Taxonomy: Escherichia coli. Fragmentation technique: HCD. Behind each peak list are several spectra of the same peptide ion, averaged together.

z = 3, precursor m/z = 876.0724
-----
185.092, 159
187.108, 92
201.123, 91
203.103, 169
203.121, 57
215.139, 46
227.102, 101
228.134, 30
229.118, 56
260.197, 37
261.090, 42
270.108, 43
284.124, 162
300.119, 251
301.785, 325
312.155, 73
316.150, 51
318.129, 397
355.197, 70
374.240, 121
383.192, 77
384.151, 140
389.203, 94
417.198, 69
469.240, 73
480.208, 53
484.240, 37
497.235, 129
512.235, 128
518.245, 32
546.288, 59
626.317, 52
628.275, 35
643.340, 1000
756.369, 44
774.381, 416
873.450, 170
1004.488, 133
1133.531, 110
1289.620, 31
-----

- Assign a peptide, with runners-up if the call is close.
  TTDVTGT(+79.97)IELPEGVEMVMPGDNIK [fairly confident, 95%]; TTDVT(+79.97)GTIELPEGVEMVMPGDNIK [doubtful, 5%]
Too few site-determining ions to place the modification firmly.

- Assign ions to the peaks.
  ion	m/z
y6+	643.340
y7+	774.381
b3+	318.129
b3-H2O+	300.119
y8+	873.450
b2+	203.103
internal-PEG	284.124
b2-H2O+	185.092
internal-PGDN	384.151
y9+	1004.488
internal-PGDNI	497.235
internal-PEGVE	512.235
y3+	374.240
y10+	1133.531
internal-PE	227.102
a4+	389.203
internal-VT	201.123
internal-PEGV	383.192
b4+	417.198
y5+	546.288
internal-VE	229.118
y6-NH3+	626.317
internal-TDV	316.150
y7-H2O+	756.369
internal-PGD	270.108
internal-EM	261.090
y2+	260.197
b5+	518.245
y12+	1289.620
internal-NI	228.134

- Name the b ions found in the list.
  b2, b3, b4 and b5.

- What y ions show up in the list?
  y2, y3, y5, y6, y7, y8, y9, y10 and y12.

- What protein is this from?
  Elongation factor Tu 2 (tufB, P0CE48), residues 335 to 358 (other genes whose proteins hold it: 1).

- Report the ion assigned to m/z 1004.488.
  m/z 1004.488, ion y9+, the last 9 residues (MVMPGDNIK), charge 1+.